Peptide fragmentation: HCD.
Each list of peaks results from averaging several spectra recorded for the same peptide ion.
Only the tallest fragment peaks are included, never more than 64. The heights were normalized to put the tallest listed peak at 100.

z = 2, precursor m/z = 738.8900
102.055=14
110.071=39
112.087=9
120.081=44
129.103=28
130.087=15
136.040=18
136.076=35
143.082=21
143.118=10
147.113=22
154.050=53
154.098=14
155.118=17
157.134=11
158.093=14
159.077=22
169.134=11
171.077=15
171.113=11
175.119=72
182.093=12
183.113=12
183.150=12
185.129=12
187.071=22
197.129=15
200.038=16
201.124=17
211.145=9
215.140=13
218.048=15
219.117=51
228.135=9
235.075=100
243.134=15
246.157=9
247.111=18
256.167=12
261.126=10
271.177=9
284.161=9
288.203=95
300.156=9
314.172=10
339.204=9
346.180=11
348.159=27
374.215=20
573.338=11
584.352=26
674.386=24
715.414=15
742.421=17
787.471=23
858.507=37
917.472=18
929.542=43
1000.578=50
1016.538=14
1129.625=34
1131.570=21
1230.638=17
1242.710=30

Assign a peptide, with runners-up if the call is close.
SM(ox)LEAAALTGLDLR (secure)

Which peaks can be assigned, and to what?
235.08: b2
288.20: y2
175.12: y1
1000.58: y10
929.54: y9
858.51: y8
1129.63: y11
1242.71: y12
348.16: b3
674.39: y6
787.47: y7
171.08: b2-CH4SO
158.09: y1-NH3
102.06: immonium E
256.17: int(AAL)
573.34: y5
314.17: int(LEA)
271.18: y2-NH3
284.16: b3-CH4SO
112.09: immonium R-NH3